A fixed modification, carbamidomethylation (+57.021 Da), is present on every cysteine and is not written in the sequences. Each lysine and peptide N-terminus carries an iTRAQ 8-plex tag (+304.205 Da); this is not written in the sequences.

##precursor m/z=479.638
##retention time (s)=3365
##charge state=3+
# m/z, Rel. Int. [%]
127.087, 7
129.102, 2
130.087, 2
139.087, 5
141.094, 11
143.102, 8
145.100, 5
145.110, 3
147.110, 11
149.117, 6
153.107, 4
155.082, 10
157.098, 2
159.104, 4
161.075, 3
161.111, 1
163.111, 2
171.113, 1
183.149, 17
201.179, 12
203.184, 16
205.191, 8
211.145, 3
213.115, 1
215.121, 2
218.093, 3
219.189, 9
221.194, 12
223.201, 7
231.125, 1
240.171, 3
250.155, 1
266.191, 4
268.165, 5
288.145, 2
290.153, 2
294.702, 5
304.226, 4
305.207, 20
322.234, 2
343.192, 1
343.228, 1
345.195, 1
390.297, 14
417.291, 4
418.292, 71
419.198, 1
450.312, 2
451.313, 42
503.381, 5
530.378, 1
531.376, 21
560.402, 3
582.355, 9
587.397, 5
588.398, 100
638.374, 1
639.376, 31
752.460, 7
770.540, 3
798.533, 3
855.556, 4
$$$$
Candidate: LLGPLGMK, 99%
PTMs: only the fixed ones
Chemical formula: C52[13C]14H117N15[15N]2O15S
Monoisotopic mass: 1435.9046 Da
Share of listed intensity explained: 64%
Bonds covered: 7 of 7
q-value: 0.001
Order not fixed by the main ion series: none
Matched peaks:
451.313: y1 +K
582.355: y2 +M
639.376: y3 +G
752.460: y4 +L
418.292: b1 +L
531.376: b2 +L
588.398: b3 +G
798.533: b5 +PL
855.556: b6 +G
390.297: a1
503.381: a2
560.402: a3
770.540: a5
127.087: int GP-CO
155.082: int GP
171.113: int LG
183.149: int PL-CO
211.145: int PL
268.165: int LGP

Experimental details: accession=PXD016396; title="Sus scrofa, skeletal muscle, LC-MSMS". Taxon: Sus scrofa domesticus. Sample conditions: run type: fraction series; strain: Duroc x Landrace x Large White crossbred; material: longissimus dorsi skeletal muscle; multiplexed diets: control (1.31% lysine), lysine deficiency (0.83% lysine), lysine rescue, pooled reference; fraction: 12. The digestion used trypsin. Instrument: Orbitrap Fusion (fragmentation by HCD).